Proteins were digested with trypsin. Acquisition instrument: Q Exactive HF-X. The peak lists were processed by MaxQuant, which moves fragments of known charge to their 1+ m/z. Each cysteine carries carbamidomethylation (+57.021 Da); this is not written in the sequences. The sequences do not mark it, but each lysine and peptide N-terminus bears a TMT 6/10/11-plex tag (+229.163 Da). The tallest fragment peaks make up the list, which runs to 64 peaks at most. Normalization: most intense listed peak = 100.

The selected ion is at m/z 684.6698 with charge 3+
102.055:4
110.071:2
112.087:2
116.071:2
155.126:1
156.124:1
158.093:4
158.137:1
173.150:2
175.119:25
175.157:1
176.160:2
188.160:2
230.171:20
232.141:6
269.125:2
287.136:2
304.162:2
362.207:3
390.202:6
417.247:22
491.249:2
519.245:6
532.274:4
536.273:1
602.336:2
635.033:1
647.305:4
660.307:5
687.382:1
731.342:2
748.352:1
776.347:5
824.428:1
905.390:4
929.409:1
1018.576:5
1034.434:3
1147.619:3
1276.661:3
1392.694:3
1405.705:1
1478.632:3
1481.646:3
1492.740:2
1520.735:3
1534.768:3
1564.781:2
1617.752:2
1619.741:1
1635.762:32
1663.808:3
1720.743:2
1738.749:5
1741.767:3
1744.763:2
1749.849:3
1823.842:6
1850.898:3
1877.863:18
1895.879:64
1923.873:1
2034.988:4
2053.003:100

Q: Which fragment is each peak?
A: {"102.055": "Imm-E", "112.087": "Imm-R-NH3", "158.093": "y_1-NH3", "175.119": "y_1", "230.171": "tag ion", "287.136": "y_2-NH3", "304.162": "y_2", "362.207": "a_1", "390.202": "b_1", "417.247": "y_3", "491.249": "a_2", "519.245": "b_2", "532.274": "y_4", "602.336": "int KED", "647.305": "b_3", "748.352": "a_4", "776.347": "b_4", "905.390": "b_5", "1018.576": "y_6", "1034.434": "b_6", "1147.619": "y_7", "1276.661": "y_8", "1405.705": "y_9", "1492.740": "a_8", "1520.735": "b_8", "1617.752": "b_9-H2O", "1635.762": "b_9"}

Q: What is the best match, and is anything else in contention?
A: CEQEEEKEDLER
How sure: very high

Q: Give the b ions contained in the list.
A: b1, b2, b3, b4, b5, b6, b8 and b9.

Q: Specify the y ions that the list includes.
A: y1, y2, y3, y4, y6, y7, y8 and y9.